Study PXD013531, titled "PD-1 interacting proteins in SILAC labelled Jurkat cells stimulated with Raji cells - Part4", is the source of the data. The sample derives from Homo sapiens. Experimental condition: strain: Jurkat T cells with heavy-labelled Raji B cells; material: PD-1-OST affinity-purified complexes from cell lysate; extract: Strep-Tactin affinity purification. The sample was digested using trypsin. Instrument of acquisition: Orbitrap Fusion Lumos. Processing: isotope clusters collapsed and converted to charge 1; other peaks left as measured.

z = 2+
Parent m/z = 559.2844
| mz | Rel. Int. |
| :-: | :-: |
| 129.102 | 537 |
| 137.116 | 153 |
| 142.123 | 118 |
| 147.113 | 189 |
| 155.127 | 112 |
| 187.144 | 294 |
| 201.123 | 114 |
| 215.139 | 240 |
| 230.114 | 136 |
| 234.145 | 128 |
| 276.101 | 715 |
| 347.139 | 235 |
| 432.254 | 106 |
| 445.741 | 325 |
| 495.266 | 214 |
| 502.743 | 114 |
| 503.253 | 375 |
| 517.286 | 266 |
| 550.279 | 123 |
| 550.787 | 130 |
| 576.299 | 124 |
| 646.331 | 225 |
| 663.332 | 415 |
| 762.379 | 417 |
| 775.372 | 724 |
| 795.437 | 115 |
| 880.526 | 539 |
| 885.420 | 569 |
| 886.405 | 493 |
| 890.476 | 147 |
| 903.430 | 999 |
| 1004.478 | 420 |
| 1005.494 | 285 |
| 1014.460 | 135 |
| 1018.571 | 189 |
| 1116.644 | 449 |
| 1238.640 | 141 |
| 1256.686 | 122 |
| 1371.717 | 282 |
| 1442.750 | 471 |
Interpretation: LTQEETNFK[+8.0142]
Estimated confidence: confident
Elemental formula: C42[13C]6H76N10[15N]2O18
Precursor error: -0.0 ppm
Matched intensity: 40%
Bonds covered: 6 of 8
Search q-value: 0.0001
Protein: Structural maintenance of chromosomes protein 4 (SMC4, Q9NTJ3)
Location: 565-573
Observed mass: 1116.554 Da
Residues the ladder does not order: T6-F8
Assigned peaks: [(903.430, "y7"), (775.372, "y6"), (885.420, "y7-18"), (886.405, "y7-17"), (1004.478, "y8"), (187.144, "a2"), (517.286, "y4"), (215.139, "b2"), (646.331, "y5"), (137.116, "y1-18"), (550.279, "prec-18^2"), (502.743, "y8^2"), (155.127, "y1")]